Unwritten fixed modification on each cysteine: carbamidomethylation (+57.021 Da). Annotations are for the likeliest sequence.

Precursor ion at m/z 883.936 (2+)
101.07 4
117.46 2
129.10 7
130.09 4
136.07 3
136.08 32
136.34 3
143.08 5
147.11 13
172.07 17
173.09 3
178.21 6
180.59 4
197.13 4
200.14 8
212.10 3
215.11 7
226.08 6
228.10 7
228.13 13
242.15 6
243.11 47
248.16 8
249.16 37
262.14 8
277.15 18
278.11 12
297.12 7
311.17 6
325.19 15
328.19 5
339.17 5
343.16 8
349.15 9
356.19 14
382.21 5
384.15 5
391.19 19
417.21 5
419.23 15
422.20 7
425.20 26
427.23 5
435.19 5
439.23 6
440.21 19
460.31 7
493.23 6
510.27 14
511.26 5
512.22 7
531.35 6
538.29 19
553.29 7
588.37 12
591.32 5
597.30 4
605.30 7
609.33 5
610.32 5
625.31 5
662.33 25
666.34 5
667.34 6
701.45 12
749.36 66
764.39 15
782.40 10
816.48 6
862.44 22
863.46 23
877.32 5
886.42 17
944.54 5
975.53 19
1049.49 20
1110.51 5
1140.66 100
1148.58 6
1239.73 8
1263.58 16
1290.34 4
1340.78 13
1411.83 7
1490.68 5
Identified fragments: [(249.16, "a2"), (136.08, "imm. Y"), (425.20, "y3"), (1049.49, "y8"), (391.19, "b3"), (538.29, "y4"), (277.15, "b2"), (886.42, "y7"), (1263.58, "y10"), (147.11, "y1"), (349.15, "internal GYQ"), (262.14, "y2"), (343.16, "internal NLD"), (129.10, "y1-H2O"), (1148.58, "y9"), (666.34, "y5"), (384.15, "internal YGY"), (130.09, "y1-NH3"), (101.07, "imm. Q")]
Best hit: LYNLDVYGYQIYDK, confident
Calculated monoisotopic mass: 1765.8563 Da; Intensity explained: 27%; Cleavages seen: 11 of 13; Measured neutral mass: 1765.857 Da; Residues whose order the peaks leave open: L1-Y2, G8-Y9

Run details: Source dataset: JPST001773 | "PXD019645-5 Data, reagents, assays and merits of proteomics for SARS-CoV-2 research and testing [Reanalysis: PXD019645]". Deep-scale proteomes of cell line models used in SARS-CoV-2 research (Calu-3, Caco-2, ACE2-transfected A549, Vero E6) and proteome changes upon viral infection of Vero E6 cells, reanalysed here. Digest: trypsin. Source instrument: Orbitrap Fusion Lumos.